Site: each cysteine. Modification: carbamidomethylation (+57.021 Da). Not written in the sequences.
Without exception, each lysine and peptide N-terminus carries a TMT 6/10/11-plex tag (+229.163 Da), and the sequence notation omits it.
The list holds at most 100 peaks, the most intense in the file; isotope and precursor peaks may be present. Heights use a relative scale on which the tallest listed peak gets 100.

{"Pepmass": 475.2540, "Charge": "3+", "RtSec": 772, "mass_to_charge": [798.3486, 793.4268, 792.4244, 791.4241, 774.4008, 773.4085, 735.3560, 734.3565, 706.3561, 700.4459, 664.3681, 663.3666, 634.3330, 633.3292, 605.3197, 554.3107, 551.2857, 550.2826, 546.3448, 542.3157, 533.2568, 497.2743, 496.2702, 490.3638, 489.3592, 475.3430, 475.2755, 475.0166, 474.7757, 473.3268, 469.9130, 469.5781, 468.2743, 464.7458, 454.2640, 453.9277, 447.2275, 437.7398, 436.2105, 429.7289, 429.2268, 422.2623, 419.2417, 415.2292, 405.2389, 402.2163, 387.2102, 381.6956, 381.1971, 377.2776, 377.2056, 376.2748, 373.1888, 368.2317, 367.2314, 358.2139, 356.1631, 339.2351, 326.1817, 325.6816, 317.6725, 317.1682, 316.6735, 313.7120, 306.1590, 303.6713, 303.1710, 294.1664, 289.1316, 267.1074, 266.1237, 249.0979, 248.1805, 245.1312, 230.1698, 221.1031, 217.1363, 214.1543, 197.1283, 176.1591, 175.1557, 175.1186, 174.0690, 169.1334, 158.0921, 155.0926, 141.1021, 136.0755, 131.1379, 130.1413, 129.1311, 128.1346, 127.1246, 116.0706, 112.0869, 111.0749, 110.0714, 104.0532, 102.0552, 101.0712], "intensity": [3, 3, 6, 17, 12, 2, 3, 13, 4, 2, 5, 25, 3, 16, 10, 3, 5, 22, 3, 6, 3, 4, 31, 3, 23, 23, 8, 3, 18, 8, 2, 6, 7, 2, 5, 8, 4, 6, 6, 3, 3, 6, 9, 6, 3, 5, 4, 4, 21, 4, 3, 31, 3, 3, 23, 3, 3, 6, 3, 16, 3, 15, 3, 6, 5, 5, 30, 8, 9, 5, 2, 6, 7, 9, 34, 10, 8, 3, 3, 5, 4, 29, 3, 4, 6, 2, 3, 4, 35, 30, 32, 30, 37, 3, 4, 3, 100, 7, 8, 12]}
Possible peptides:
  HEHQLMLMR	99%
Modified residues: only the fixed ones | Formula: C58[13C]4H103N18[15N]O15S2 | Bond coverage: 8 of 8 | Source protein: Paraspeckle component 1 (PSPC1, Q5ZK88) | Residues: 312-320 | Neutral mass: 1422.740 Da | Stretches of unproven order: none
Fragment ions: imm(Q) (101.0712) | imm(E) (102.0552) | imm(M) (104.0532) | imm(H) (110.0714) | imm(H)+i (111.0749) | imm(R-NH3) (112.0869) | reporter ion (127.1246) | reporter ion (128.1346) | reporter ion (129.1311) | reporter ion (130.1413) | reporter ion (131.1379) | y1-NH3 (158.0921) | y1 (175.1186) | internal LM-CO (217.1363) | intact tag (230.1698) | internal LM (245.1312) | internal EH-H2O (249.0979) | internal HQ (266.1237) | internal EH (267.1074) | y2-NH3 (289.1316) | y2 (306.1590) | b3(2+) (317.1682) | b3(2+)+i (317.6725) | a1 (339.2351) | internal LML (358.2139) | b1 (367.2314) | b1+i (368.2317) | internal QLM (373.1888) | b4(2+) (381.1971) | b4(2+)+i (381.6956) | y3-NH3 (402.2163) | y3 (419.2417) | b5-NH3(2+) (429.2268) | b5(2+) (437.7398) | y7(2+) (464.7458) | a2 (468.2743) | precursor-NH3(3+) (469.5781) | precursor-NH3(3+)+i (469.9130) | b2 (496.2702) | b2+i (497.2743) | y4-NH3 (533.2568) | y4 (550.2826) | y4+i (551.2857) | b3 (633.3292) | b3+i (634.3330) | y5 (663.3666) | y5+i (664.3681) | y6-NH3 (774.4008) | y6 (791.4241) | y6+i (792.4244) | y6+2i (793.4268)

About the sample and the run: The sample comes from Gallus gallus. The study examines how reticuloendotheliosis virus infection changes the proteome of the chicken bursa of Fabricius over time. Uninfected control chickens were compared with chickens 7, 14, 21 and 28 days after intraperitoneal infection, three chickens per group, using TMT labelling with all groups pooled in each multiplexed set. Digest: trypsin. The fragmentation method was HCD, and the measurements were made on Q Exactive Plus.